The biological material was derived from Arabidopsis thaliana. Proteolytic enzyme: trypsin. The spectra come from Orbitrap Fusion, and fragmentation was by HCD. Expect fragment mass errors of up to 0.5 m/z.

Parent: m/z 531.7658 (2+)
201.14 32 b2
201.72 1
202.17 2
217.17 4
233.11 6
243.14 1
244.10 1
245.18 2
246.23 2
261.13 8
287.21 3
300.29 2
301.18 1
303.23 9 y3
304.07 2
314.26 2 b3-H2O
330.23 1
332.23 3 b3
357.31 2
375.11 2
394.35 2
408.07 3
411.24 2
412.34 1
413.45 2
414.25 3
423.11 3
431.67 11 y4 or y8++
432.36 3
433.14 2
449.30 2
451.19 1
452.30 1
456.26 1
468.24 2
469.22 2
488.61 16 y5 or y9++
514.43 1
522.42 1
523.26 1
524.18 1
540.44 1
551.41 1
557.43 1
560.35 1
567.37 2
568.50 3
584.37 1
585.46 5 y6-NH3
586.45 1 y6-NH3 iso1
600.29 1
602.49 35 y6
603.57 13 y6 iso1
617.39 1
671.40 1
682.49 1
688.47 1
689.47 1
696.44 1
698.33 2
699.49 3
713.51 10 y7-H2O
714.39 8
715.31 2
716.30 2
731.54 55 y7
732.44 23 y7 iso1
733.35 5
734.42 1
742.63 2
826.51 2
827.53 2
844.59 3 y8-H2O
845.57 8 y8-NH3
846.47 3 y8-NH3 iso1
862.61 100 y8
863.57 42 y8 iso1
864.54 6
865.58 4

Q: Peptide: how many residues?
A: Residue count: 10.

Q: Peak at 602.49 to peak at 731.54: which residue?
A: The spacing comes out at 129.05. That corresponds to glutamate (E), residue mass 129.04.

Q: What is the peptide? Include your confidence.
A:
- SLMENGQGVK | fairly high, 95%
- AEMEAVERK | very low, 5%
The evidence is split between these peptides.